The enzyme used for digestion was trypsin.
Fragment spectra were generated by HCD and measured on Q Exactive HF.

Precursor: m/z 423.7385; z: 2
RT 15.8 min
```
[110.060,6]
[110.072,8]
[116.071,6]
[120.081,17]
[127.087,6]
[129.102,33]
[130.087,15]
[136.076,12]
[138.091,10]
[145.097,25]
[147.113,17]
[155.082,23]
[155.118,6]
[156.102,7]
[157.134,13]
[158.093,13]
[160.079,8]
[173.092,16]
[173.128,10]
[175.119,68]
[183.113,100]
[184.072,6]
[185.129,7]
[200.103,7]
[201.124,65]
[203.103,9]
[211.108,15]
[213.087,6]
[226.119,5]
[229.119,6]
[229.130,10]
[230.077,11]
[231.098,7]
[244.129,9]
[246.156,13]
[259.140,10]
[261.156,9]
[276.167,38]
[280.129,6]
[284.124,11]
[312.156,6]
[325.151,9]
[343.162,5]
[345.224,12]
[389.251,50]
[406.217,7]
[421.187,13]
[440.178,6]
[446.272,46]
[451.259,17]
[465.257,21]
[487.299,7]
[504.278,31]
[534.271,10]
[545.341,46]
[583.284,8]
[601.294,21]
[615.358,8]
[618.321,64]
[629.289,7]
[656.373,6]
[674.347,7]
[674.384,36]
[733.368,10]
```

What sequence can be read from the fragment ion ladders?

Precursor neutral mass is 845.462 Da (m/z 423.7385, charge state 2+).

We read the y series from the C-terminus, starting from water plus a proton (19.018):
y1 175.119: +156.101 = R
y2 246.156: +71.037 = A
y3 345.224: +99.068 = V
y4 446.272: +101.048 = T
y5 545.341: +99.069 = V
y6 674.384: +129.043 = E
Delta mass, final y ion to intact peptide (MH+): 172.09 = a gap that may be A + T (this step gives no order)

Partial sequence: <172.09>EVTVAR.

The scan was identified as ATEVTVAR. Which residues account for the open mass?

AT accounts for the 172.09 gap (calc. 172.085).
Peptide mass: 845.461 Da (calculated).

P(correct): 99%
Marked peaks:
175.119,y1+ +R
246.156,y2+ +A
345.224,y3+ +V
446.272,y4+ +T
545.341,y5+ +V
674.384,y6+ +E
173.092,b2+ +AT
158.093,y1-NH3+
229.130,y2-NH3+
656.373,y6-H2O+
155.082,b2-H2O+
284.124,b3-H2O+
145.097,a2+